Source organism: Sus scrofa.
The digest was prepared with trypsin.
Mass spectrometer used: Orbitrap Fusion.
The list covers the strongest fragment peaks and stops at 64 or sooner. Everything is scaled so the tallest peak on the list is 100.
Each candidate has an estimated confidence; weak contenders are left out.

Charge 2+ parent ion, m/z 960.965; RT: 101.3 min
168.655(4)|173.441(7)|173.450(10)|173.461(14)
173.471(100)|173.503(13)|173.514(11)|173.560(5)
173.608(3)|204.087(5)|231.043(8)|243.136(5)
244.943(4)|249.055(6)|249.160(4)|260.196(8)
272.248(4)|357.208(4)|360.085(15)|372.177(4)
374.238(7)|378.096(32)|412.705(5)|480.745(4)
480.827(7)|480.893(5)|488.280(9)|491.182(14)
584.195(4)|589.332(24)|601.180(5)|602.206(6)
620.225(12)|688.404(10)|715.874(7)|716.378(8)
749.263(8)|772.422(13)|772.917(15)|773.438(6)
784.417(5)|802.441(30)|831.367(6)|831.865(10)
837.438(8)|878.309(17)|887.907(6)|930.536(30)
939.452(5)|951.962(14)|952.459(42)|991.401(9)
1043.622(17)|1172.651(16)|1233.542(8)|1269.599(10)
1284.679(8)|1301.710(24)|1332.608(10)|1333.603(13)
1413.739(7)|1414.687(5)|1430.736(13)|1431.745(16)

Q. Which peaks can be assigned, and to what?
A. p-17^2 (952.46); b3 (378.10); y7 (802.44); y8 (930.54); y11 (1301.71); y5 (589.33); y9 (1043.62); b7 (878.31); y10 (1172.65); y12+i (1431.75); b3-18 (360.09); y13^2+i (772.92); p-18^2 (951.96); b4 (491.18); b11+i (1333.60); y13^2 (772.42); y12 (1430.74); b5 (620.23); b11 (1332.61); b14^2+i (831.87); y6 (688.40); y4 (488.28); b8 (991.40); b6 (749.26); b10 (1233.54); y11-17 (1284.68); y2 (260.20); y12^2+i (716.38); b2-18 (231.04); y12^2 (715.87); y3 (374.24); y12-17 (1413.74); b15^2 (887.91); b2 (249.06); b5-18 (602.21); b14^2 (831.37); y7-18 (784.42); int EL (243.14); y3-17 (357.21); int ELE (372.18)

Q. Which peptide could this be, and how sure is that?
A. C[Carboxymethyl]SELEEELKNVTNNLK, probability 99%

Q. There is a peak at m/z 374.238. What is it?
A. At m/z 374.238: y3, corresponding to the last 3 residues (NLK), charge 1+.

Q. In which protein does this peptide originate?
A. Tropomyosin alpha-3 chain isoform Tpm3.3cy (A0A480SLY1), residues 154 to 169 (shared; other genes: 1).

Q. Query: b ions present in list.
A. b2, b3, b4, b5, b6, b7, b8, b10, b11, b14 and b15.

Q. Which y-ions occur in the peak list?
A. y2, y3, y4, y5, y6, y7, y8, y9, y10, y11, y12 and y13.